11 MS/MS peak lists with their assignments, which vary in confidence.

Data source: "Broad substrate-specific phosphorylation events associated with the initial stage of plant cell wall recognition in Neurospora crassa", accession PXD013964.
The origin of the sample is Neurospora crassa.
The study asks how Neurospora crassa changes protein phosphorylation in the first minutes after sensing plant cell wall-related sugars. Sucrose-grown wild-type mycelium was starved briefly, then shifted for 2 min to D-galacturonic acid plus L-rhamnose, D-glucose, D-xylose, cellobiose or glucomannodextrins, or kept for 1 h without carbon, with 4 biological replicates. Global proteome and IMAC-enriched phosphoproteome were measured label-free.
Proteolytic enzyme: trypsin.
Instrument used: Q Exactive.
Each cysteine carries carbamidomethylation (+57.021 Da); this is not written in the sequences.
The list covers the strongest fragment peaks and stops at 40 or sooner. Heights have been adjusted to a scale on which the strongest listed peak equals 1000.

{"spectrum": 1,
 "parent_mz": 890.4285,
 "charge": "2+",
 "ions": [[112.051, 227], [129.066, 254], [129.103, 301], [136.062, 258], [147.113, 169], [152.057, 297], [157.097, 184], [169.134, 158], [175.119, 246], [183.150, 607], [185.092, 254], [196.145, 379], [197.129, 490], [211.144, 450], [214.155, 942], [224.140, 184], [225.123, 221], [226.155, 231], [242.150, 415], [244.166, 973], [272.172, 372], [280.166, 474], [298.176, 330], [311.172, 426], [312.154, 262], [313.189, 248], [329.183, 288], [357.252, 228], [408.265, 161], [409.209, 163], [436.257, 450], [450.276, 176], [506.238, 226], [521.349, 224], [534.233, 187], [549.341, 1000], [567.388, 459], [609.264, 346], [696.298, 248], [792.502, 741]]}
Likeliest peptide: QISPLSTSGNVSPTS[Phospho]PK [85%]
Error: -1.5 ppm; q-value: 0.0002; Protein: FYVE-type domain-containing protein (NCU08974, Q7S2Z5)
What each peak is: y2 = 244.166, a2 = 214.155, int(ISP-H2O) = 280.166, b3-H2O = 311.172, b2 = 242.150, y5 = 609.264, int(ISP) = 298.176, y1-H2O = 129.103, b3 = 329.183, b3-NH3 = 312.154, y6 = 696.298, y3-H3PO4 = 313.189, y2-H2O = 226.155, b2-NH3 = 225.123, b2-H2O = 224.140, y1 = 147.113, b4-NH3 = 409.209

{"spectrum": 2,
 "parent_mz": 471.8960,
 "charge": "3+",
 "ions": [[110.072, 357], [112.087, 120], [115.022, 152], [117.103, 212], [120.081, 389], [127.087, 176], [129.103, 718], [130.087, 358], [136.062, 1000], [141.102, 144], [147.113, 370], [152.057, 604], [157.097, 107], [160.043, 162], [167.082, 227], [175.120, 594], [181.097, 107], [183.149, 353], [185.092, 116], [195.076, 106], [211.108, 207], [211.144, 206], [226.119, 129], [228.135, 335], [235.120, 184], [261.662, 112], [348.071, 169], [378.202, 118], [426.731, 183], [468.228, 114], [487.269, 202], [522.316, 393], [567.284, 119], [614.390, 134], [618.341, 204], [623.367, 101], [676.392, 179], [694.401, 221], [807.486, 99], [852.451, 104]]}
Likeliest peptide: IPS[Phospho]PSPHMALQR [55%] or IPSPS[Phospho]PHMALQR [35%]
The fragments leave the site open.
Protein: Uncharacterized protein (NCU05723, U9WGC6)
What each peak is (first sequence): y1 = 175.120, immonium H = 110.072, a2 = 183.149, b2 = 211.144, y5 = 618.341, y7²⁺ = 426.731, immonium R-NH3 = 112.087, y6²⁺ = 378.202, y7 = 852.451

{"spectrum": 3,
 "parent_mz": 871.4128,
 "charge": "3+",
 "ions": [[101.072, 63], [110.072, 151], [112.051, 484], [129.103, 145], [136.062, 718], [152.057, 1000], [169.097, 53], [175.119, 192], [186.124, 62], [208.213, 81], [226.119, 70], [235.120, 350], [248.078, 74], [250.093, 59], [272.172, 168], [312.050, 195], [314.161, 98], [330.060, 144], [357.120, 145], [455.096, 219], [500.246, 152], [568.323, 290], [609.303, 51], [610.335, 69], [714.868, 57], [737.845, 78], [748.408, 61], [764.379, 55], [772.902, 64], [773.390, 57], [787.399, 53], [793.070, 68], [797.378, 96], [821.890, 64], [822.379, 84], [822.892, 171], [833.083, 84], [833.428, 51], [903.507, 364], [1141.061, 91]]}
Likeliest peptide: HPPQTPSGPSRPDTSS[Phospho]PPVPPSGPR [25%] or HPPQT[Phospho]PSGPSRPDTSSPPVPPSGPR [15%] or HPPQTPSGPS[Phospho]RPDTSSPPVPPSGPR [5%] or HPPQTPS[Phospho]GPSRPDTSSPPVPPSGPR [5%]
The fragments leave the site open.
What each peak is (first sequence): y9 = 903.507, b2 = 235.120, y1 = 175.119, y2 = 272.172, immonium H = 110.072, b3-H2O = 314.161, y6 = 610.335, immonium Q = 101.072

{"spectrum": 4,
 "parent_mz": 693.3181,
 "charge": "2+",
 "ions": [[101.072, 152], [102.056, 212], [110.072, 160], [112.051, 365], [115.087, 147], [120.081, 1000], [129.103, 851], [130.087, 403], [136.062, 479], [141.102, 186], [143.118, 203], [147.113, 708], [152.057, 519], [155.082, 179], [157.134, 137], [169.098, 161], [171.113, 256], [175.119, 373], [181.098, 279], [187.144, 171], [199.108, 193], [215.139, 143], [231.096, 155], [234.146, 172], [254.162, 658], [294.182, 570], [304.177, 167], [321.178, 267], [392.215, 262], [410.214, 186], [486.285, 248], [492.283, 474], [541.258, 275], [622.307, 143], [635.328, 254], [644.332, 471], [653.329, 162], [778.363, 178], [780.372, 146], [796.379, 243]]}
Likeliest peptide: RPSS[Phospho]MPGTPTFK [50%] or RPS[Phospho]SMPGTPTFK [35%] or RPSSMPGT[Phospho]PTFK [15%]
The fragments leave the site open.
Protein: CBM21 domain-containing protein (NCU08779, U9W3Q8)
What each peak is (first sequence): immonium F = 120.081, y1-H2O = 129.103, y1 = 147.113, b2 = 254.162, y2 = 294.182, y4 = 492.283, precursor-H3PO4²⁺ = 644.332, y1-NH3 = 130.087, int(TP-H2O) = 181.098, b5-H3PO4 = 541.258, int(TP-CO) = 171.113, b8-H3PO4 = 796.379, int(TP) = 199.108, b4-H3PO4 = 410.214, int(PG) = 155.082

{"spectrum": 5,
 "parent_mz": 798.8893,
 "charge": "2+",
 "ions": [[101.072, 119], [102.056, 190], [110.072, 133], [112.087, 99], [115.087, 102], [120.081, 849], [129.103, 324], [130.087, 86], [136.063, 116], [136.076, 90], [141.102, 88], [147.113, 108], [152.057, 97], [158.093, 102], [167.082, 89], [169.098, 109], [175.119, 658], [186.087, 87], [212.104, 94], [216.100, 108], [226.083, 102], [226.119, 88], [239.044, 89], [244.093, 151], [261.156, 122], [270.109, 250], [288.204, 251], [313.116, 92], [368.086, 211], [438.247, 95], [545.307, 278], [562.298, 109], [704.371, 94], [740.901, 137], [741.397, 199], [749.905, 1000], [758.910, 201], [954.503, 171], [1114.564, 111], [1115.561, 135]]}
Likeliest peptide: NSSRLS[Phospho]VIDVVGDR [25%] or NSS[Phospho]RLSVIDVVGDR [20%] or NS[Phospho]SRLSVIDVVGDR [15%]
The fragments leave the site open.
What each peak is (first sequence): precursor-H3PO4²⁺ = 749.905, y1 = 175.119, y5 = 545.307, b9-H3PO4 = 954.503, y1-NH3 = 158.093, immonium R-NH3 = 112.087

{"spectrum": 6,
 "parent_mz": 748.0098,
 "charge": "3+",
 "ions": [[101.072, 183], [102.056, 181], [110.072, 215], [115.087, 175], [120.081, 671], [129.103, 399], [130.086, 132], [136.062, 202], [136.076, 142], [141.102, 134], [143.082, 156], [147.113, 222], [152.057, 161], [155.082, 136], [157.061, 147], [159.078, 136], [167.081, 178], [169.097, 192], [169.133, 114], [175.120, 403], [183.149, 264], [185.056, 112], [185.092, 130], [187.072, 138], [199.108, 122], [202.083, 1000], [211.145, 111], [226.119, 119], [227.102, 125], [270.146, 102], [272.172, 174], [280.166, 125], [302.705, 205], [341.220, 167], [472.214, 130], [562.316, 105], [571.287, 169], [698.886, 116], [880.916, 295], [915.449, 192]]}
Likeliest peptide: SNLPS[Phospho]VDQLRNDEQGFNTK [50%] or SNLPSVDQLRNDEQGFNT[Phospho]K [5%]
The fragments leave the site open.
What each peak is (first sequence): b2 = 202.083, immonium F = 120.081, y1-H2O = 129.103, y1 = 147.113, y16-H3PO4²⁺ = 915.449, immonium Q = 101.072, immonium E = 102.056, y1-NH3 = 130.086, b2-NH3 = 185.056

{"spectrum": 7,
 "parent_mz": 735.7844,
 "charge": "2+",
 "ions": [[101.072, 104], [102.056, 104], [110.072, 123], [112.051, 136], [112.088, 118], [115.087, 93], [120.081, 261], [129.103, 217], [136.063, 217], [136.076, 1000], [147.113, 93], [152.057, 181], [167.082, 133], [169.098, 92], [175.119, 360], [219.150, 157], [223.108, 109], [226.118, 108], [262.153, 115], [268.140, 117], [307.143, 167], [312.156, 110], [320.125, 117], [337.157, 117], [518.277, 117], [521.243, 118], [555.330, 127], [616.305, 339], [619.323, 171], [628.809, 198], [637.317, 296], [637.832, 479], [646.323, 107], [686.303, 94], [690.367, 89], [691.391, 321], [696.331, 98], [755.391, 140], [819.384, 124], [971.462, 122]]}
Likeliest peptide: SSYSEMS[Phospho]PLM[Oxidation]SR [90%]
Error: -1.7 ppm; Protein: Nitrogen metabolite repression protein nmr (nmr, P23762)
What each peak is: immonium Y = 136.076, y1 = 175.119, y5 = 619.323, y7-H3PO4 = 819.384, immonium R-NH3 = 112.088, b3-H2O = 320.125, y2 = 262.153, immonium E = 102.056

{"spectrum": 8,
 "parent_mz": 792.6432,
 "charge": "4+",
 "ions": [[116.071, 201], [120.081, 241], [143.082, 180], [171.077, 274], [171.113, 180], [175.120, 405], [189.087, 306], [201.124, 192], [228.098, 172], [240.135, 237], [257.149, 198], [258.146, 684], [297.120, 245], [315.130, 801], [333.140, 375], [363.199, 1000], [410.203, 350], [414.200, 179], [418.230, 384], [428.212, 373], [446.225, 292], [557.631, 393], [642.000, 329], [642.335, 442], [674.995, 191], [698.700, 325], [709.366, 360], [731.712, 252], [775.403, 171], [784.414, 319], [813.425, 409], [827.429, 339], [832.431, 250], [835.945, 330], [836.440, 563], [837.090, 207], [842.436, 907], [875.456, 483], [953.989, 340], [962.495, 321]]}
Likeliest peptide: STSGLVSSGTVGLPSS[Phospho]PRPGANRFPSLDSTR [70%] or STSGLVSSGTVGLPS[Phospho]SPRPGANRFPSLDSTR [20%]
The fragments leave the site open.
Protein: Uncharacterized protein (NCU04732, Q7S6H3)
What each peak is (first sequence): y3 = 363.199, b4-H2O = 315.130, int(SGL) = 258.146, y15²⁺ iso1 = 836.440, b19-H3PO4²⁺ = 875.456, y1 = 175.120, y15³⁺ = 557.631, a5 = 418.230, b4 = 333.140, b5-H2O = 428.212, y13²⁺ = 709.366, y15-NH3²⁺ = 827.429, y15²⁺ = 835.945, y18-H3PO4²⁺ = 962.495, b2 = 189.087, b5 = 446.225, b2-H2O = 171.077, immonium F = 120.081, int(SGL-H2O) = 240.135, int(TV) = 201.124, int(GL) = 171.113, y7 = 775.403

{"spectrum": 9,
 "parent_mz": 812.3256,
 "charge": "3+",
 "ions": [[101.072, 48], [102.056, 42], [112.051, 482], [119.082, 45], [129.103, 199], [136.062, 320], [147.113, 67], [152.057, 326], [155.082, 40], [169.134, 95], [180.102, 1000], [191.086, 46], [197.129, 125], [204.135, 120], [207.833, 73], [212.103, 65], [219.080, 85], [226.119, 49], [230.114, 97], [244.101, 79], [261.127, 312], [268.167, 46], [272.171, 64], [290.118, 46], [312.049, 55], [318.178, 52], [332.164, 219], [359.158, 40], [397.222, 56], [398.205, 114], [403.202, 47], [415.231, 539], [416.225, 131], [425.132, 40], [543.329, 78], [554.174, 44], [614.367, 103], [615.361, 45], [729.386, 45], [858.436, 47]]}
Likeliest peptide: LM[Oxidation]AATQEES[Phospho]DEEM[Oxidation]EDAKPNGK [75%] or LM[Oxidation]AAT[Phospho]QEESDEEM[Oxidation]EDAKPNGK [20%]
The fragments leave the site open.
Protein: FK506-binding protein 4 (fkr-4, Q7SCN0)
What each peak is (first sequence): y4 = 415.231, b2 = 261.127, b3 = 332.164, y1-H2O = 129.103, b2-CH4SO = 197.129, y2 = 204.135, y4-NH3 = 398.205, y6 = 614.367, y5 = 543.329, y1 = 147.113, y5²⁺ = 272.171, y4-H2O = 397.222, y3 = 318.178, immonium Q = 101.072, b4 = 403.202, y8 = 858.436, b3-CH4SO = 268.167, int(M[Oxidation]AA) = 290.118, y7 = 729.386, immonium E = 102.056, int(TQE) = 359.158

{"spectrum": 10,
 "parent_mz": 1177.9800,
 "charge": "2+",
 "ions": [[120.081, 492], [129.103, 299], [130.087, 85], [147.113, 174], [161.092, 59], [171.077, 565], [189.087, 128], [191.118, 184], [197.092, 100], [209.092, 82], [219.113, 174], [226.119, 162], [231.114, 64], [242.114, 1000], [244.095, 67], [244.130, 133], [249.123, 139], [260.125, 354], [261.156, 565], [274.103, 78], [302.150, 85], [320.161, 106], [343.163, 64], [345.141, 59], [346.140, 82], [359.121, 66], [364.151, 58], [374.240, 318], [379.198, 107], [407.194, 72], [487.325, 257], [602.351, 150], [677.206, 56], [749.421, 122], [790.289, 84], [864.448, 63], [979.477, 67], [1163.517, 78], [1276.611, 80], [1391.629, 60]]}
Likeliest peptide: STAFTDGADDLS[Phospho]DDDFDLLNK [99%]
Error: -0.9 ppm; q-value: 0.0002; Protein: DNA topoisomerase 2 (NCU06338, V5IMJ3)
What each peak is: b3-H2O = 242.114, y2 = 261.156, b2-H2O = 171.077, immonium F = 120.081, b3 = 260.125, y3 = 374.240, y1-H2O = 129.103, y4 = 487.325, int(AF-CO) = 191.118, y1 = 147.113, int(AF) = 219.113, y5 = 602.351, int(FT) = 249.123, y2-NH3 = 244.130, b2 = 189.087, y6 = 749.421, a4 = 379.198, int(TAF) = 320.161, y1-NH3 = 130.087, int(TAF-H2O) = 302.150, int(FTD-H2O) = 346.140, y11-H3PO4 = 1276.611, int(TDG) = 274.103, y10-H3PO4 = 1163.517, b4 = 407.194, y8 = 979.477, int(DGA) = 244.095, int(DGAD) = 359.121, int(FT-H2O) = 231.114, y7 = 864.448, y12-H3PO4 = 1391.629, a2 = 161.092, int(TDGA) = 345.141, int(FTD) = 364.151

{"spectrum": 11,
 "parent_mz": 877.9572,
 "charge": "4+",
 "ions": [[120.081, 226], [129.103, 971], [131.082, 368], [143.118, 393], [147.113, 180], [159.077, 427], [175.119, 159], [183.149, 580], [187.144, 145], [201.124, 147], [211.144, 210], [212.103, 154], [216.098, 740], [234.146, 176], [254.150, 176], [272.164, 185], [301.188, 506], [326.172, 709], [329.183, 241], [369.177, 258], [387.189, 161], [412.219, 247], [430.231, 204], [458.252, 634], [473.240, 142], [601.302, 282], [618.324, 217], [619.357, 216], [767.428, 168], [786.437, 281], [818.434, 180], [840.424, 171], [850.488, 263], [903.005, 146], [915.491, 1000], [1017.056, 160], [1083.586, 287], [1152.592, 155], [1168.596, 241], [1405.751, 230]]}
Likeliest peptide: SAGITIKDPNGNPLDLSAIKGPVS[Phospho]PAPSIQQQSK [99%]
Error: +0.6 ppm; Protein: MIF4G domain-containing protein (NCU07868, U9WGE0)
What each peak is: y8 = 915.491, y1-H2O = 129.103, b3 = 216.098, int(PLD) = 326.172, y8²⁺ = 458.252, int(PL-CO) = 183.149, a4 = 301.188, b2 = 159.077, a2 = 131.082, y10 = 1083.586, y5-NH3 = 601.302, b8 = 786.437, b5-H2O = 412.219, b12 = 1168.596, b4 = 329.183, y14-H3PO4 = 1405.751, y5 = 618.324, int(PL) = 211.144, b5 = 430.231, y7 = 818.434, y1 = 147.113, y2 = 234.146, int(GPV) = 254.150, y15-H3PO4²⁺ = 767.428, int(DLSA) = 387.189, y20-H3PO4²⁺ = 1017.056, y11-H3PO4 = 1152.592, int(PN) = 212.103, int(LS) = 201.124, y18-H3PO4²⁺ = 903.005, y4-NH3 = 473.240